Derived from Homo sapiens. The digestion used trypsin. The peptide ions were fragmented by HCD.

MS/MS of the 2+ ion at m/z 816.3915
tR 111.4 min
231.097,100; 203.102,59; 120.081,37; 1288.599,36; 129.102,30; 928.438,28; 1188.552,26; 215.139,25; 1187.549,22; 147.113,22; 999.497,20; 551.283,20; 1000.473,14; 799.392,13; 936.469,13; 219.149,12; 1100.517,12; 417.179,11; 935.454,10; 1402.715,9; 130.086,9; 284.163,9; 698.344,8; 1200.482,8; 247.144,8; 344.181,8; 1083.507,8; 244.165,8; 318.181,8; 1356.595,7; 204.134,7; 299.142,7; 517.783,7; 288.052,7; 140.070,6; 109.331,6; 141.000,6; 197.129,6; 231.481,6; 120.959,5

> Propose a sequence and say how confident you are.
1) TEITSTAETFGFEAK (prob. 99%)

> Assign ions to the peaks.
120.08 [imm. F], 129.10 [y1-H2O], 130.09 [y1-NH3], 147.11 [y1], 197.13 [internal-IT-H2O], 203.10 [a2], 215.14 [internal-IT], 231.10 [b2], 344.18 [b3], 551.28 [y5], 698.34 [y6], 799.39 [y7], 928.44 [y8], 999.50 [y9], 1083.51 [y10-NH3], 1100.52 [y10], 1187.55 [y11], 1188.55 [y11 13C], 1288.60 [y12]

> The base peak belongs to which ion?
m/z 231.097 is b2: the first 2 residues (TE), charge 1+.